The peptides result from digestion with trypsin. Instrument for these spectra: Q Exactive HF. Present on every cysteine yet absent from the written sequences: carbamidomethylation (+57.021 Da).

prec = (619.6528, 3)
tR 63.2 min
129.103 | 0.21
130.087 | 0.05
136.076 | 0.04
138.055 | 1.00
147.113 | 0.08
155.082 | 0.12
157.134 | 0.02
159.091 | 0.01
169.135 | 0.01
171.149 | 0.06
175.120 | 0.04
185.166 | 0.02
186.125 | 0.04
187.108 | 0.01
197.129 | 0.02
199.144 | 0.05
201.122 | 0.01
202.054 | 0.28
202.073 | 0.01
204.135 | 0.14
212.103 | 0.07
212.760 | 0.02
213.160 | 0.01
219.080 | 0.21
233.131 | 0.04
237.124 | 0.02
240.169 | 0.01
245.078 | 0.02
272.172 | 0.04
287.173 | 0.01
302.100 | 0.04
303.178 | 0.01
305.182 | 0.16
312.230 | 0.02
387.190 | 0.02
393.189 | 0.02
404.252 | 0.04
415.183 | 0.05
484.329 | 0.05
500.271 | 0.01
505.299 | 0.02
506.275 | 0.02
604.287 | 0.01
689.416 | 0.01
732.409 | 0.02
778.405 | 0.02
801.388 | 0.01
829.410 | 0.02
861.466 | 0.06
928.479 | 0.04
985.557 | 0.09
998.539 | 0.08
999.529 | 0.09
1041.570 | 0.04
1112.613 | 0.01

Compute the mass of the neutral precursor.
Computed: 1855.937 Da. Method: (m/z − 1.00728) × 3.

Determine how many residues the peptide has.
18 residues long.

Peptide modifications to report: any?
Yes, it carries oxidation on M2.

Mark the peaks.
ion	m/z
y1-H2O	129.10
y1-NH3	130.09
y1	147.11
b2-CH4SO	155.08
y2-H2O	186.13
y2-NH3	187.11
y2	204.14
b2	219.08
y3-H2O	287.17
DEG internal	302.10
y3	305.18
y4	404.25
LDEG internal	415.18
y5	505.30
y7	689.42
y9	861.47

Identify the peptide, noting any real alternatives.
AM[Oxidation]LDEGLLHGDALTVTGK
Match probability: 99%
Probable second peptide in the scan: VVIVDDDPLVR [z=2] - y1 175.12, b2 199.14, b3 312.23, y4 484.33, y7 829.41, y8 928.48